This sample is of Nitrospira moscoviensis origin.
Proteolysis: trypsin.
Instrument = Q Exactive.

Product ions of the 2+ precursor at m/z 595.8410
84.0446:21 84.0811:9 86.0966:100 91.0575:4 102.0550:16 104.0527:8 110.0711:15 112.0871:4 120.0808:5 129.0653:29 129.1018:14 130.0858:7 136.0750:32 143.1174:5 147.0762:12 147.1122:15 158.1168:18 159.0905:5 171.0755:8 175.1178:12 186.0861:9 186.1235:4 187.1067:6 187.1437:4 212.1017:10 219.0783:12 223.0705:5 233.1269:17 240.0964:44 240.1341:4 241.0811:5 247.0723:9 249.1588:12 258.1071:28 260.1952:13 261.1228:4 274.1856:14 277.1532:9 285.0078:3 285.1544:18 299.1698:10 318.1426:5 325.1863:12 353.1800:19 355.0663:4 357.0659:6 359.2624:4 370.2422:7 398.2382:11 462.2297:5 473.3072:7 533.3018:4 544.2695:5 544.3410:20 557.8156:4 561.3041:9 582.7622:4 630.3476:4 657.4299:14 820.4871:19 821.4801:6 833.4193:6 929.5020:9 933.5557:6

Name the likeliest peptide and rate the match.
EQIYIANVIK
Estimated confidence: very strong
Other possibilities: nothing close

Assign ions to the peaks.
{"imm(E-H2O)": 84.0446, "imm(K-NH3)": 84.0811, "imm(L/I)": 86.0966, "a1+": 102.0550, "y1-H2O+": 129.1018, "y1-NH3+": 130.0858, "imm(Y)": 136.0750, "y1+": 147.1122, "int AN": 186.0861, "b2-H2O+": 240.0964, "b2-NH3+": 241.0811, "int IY-CO": 249.1588, "b2+": 258.1071, "y2+": 260.1952, "int IY": 277.1532, "int ANV": 285.1544, "int IAN": 299.1698, "b3-H2O+": 353.1800, "y3+": 359.2624, "int IANV": 398.2382, "int YIAN": 462.2297, "y4+": 473.3072, "y5+": 544.3410, "y6+": 657.4299, "y7+": 820.4871}

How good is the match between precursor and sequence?
Theoretical m/z 595.8426; mass error -2.7 ppm.

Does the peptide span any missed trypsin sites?
Missed sites: 0.